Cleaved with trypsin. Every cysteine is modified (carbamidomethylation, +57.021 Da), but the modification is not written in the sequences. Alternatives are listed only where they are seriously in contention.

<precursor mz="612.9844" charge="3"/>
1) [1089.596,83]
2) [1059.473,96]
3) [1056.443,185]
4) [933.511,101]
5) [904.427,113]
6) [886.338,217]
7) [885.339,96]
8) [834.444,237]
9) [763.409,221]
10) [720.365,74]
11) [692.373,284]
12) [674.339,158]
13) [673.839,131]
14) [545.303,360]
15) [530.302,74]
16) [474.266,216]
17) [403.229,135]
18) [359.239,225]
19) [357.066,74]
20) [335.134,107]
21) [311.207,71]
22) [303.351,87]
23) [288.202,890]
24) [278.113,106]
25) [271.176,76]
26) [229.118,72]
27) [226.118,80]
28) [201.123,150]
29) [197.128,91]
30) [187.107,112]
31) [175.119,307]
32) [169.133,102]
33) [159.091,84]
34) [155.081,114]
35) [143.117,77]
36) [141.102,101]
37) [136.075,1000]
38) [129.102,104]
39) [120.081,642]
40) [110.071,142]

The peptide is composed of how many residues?
Peptide length = 17 residues.

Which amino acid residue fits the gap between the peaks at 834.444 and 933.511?
gap=99.067; residue=valine (V); residue mass=99.068

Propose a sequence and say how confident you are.
NGYLYHGVVAAFADALR (secure)

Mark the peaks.
175.119 (y1+), 288.202 (y2+), 359.239 (y3+), 474.266 (y4+), 545.303 (y5+), 692.373 (y6+), 763.409 (y7+), 834.444 (y8+), 933.511 (y9+), 1089.596 (y11+), 335.134 (b3+), 904.427 (b8+), 271.176 (y2-NH3+), 110.071 (imm. H), 120.081 (imm. F), 136.075 (imm. Y)

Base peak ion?
m/z 136.075 is identified as imm. Y, representing the immonium ion of tyrosine.